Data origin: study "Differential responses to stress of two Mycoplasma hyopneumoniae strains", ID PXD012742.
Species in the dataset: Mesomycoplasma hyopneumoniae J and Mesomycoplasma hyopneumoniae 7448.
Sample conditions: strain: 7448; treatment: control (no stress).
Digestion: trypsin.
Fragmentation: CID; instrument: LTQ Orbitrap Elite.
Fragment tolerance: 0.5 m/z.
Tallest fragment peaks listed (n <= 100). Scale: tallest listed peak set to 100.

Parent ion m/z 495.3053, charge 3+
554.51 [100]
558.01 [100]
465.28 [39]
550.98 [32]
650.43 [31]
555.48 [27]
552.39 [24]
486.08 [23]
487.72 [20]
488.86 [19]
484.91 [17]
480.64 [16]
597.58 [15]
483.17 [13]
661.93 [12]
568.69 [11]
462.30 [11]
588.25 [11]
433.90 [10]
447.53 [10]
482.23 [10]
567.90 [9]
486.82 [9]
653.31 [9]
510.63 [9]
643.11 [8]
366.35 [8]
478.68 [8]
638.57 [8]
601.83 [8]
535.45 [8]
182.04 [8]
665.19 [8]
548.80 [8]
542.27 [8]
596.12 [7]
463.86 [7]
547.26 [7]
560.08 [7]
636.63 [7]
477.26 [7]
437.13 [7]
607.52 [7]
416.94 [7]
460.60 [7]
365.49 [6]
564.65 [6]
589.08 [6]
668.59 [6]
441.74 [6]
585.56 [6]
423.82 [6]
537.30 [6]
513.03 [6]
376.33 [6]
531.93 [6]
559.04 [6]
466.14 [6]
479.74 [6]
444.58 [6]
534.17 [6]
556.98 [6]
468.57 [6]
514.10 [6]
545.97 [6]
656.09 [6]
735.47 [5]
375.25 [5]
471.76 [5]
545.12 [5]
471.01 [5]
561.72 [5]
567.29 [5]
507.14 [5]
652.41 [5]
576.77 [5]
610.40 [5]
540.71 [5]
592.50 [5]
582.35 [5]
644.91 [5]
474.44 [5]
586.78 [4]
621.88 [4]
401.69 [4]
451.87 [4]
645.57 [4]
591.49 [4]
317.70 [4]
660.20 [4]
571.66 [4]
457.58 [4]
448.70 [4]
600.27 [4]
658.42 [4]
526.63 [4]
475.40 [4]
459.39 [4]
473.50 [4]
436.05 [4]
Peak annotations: 638.57 is y6 | 735.47 is y7 +P | 465.28 is y9++ +PP | 652.41 is b6 | 366.35 is b7-H2O++
Best match: KVEPTPPPPAIIPK
Estimated confidence: more likely than not